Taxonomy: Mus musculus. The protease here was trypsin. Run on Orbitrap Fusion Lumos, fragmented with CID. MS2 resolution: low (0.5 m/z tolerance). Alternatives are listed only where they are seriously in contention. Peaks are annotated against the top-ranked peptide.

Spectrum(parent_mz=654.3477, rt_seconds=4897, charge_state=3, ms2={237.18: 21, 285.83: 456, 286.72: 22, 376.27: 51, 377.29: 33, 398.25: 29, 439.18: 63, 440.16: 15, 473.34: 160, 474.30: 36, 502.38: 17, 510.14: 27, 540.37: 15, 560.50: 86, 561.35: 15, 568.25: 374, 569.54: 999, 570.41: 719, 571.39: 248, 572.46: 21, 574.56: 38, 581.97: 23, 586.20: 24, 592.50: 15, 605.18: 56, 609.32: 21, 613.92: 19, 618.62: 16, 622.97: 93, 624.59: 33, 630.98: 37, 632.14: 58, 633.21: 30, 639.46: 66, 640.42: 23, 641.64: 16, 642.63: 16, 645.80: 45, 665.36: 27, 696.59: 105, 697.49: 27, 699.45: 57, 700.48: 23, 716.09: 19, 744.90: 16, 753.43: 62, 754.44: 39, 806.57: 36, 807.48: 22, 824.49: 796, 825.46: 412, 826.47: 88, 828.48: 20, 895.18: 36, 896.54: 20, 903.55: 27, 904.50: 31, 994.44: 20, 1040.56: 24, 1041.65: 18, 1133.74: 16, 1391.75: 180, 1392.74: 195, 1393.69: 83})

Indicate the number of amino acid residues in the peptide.
It contains 14 residues.

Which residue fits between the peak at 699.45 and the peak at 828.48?
Gap 129.03: glutamate (E), residue mass 129.04.

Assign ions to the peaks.
y2^2: 237.18
y3^2: 285.83
y1: 376.27
b2: 398.25
y2: 473.34
y2+i: 474.30
y8-18^2: 560.50
y8^2: 569.54
y3: 570.41
y3+i: 571.39
b10-18^2: 622.97
b11^2: 696.59
y4: 699.45
y4+i: 700.48
b5: 753.43
b5+i: 754.44
b6: 824.49
b6+i: 825.46
y5: 828.48
b7-18: 903.55
y7: 1040.56
y7+i: 1041.65
b11: 1391.75
b11+i: 1392.74

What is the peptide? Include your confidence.
(tmt)-PAPEEAPPDEEPPK(tmt) (99%)